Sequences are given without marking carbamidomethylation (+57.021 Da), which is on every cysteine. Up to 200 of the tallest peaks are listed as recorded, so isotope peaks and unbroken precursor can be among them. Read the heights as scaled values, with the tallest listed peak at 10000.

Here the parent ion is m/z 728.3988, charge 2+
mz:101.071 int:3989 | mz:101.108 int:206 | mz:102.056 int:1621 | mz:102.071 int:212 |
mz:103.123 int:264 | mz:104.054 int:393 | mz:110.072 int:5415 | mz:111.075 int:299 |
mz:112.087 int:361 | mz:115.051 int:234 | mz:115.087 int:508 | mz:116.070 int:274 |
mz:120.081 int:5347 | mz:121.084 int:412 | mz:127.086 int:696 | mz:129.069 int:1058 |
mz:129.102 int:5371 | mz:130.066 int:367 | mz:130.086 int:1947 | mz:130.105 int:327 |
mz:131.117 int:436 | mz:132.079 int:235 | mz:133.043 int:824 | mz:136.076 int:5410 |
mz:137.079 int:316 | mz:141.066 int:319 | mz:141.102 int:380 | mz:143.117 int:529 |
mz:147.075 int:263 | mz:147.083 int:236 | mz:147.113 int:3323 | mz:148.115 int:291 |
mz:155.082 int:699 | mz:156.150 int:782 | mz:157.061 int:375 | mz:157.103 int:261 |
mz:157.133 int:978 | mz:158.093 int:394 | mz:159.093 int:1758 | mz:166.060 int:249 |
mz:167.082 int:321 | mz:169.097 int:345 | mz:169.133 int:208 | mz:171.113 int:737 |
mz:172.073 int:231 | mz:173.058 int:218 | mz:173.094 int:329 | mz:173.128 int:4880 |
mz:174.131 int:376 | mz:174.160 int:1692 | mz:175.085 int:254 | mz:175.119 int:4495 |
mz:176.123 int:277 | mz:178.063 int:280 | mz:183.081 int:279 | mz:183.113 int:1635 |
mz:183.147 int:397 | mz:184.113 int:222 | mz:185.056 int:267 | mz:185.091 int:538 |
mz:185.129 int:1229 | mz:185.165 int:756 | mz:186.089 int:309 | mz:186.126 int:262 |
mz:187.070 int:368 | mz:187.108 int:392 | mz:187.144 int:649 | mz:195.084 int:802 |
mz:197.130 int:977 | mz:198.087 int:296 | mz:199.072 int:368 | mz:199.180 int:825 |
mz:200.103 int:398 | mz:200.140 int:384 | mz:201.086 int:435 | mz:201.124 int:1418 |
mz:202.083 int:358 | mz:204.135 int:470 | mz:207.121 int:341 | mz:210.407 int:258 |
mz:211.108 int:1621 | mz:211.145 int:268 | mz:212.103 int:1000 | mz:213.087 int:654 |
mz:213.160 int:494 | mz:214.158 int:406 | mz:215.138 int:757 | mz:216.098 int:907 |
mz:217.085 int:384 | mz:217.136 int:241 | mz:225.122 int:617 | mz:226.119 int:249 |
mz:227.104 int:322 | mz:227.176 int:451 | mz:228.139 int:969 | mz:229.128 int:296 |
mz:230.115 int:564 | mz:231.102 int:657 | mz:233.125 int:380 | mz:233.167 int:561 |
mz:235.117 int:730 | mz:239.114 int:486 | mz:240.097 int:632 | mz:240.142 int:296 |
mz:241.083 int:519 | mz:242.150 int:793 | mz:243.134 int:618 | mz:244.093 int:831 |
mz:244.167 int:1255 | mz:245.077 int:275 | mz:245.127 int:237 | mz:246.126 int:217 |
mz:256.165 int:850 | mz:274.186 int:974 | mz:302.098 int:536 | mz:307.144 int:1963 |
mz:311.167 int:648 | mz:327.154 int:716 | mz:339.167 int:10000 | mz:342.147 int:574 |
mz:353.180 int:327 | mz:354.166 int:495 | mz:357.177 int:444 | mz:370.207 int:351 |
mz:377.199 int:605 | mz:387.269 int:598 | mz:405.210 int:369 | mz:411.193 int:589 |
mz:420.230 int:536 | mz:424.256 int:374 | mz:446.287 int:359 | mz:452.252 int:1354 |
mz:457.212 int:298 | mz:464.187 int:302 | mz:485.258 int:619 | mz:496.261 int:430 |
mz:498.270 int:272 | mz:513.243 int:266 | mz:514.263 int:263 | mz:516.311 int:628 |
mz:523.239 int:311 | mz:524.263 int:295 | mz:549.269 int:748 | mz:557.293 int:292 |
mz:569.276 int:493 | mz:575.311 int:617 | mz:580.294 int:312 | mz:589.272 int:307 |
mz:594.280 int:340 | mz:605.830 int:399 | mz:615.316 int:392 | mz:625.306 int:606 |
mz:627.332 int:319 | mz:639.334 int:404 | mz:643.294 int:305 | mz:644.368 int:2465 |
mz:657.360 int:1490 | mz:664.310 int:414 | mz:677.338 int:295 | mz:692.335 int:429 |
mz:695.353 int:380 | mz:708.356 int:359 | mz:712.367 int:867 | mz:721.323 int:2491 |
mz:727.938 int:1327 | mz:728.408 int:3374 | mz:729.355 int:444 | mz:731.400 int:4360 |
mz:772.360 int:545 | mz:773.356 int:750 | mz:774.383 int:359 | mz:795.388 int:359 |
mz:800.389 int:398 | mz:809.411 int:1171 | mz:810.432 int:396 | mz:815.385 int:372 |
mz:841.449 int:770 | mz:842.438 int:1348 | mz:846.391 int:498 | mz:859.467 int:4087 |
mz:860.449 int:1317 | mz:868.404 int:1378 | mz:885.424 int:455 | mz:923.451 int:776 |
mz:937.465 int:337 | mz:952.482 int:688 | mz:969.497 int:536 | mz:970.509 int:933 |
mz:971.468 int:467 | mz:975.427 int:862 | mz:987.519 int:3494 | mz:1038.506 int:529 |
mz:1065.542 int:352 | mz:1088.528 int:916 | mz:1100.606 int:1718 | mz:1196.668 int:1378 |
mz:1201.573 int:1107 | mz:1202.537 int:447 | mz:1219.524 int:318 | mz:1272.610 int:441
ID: QVQLQQSGAEVLR
Probability correct: 99%
Runners-up: none
PTMs: none
Molecular formula: C61H106N20O21
Mass error: -0.8 ppm
Explained intensity: 28%
Cleavages seen: 8 of 12
Source protein: Ig-like domain-containing protein (A0ABK0LMJ7)
Protein's organism: Rattus norvegicus
Neutral mass: 1454.783 Da
Order not shown by the fragments: Q1-Q3, G8-A9, V11-L12
Peaks accounted for: 175.119 -> y1 | 387.269 -> y3 | 516.311 -> y4 | 644.368 -> y6 | 731.400 -> y7 | 859.467 -> y8 | 987.519 -> y9 | 1100.606 -> y10 | 158.093 -> y1-NH3 | 841.449 -> y8-H2O | 842.438 -> y8-NH3 | 969.497 -> y9-H2O | 485.258 -> y9-H2O 2+ | 605.830 -> y11-H2O 2+ | 211.108 -> b2-NH3 | 339.167 -> b3-NH3 | 452.252 -> b4-NH3 | 708.356 -> b6-NH3 | 795.388 -> b7-NH3 | 923.451 -> b9-NH3 | 101.071 -> a1 | 200.140 -> a2 | 198.087 -> int. SGA-H2O | 216.098 -> int. SGA | 357.177 -> int. GAEV | 370.207 -> int. QLQ | 102.056 -> Imm-E | 112.087 -> Imm-R-NH3 | 176.123 -> y1 13C

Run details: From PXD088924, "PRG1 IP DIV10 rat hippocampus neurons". The analysed material came from Rattus norvegicus. Conditions of this sample: material: primary hippocampal neurons, immunoprecipitate; time: 10 days in vitro. Proteolysis was carried out with trypsin. Data were collected on Q Exactive HF-X. The peak lists were processed by MaxQuant, which moves fragments of known charge to their 1+ m/z.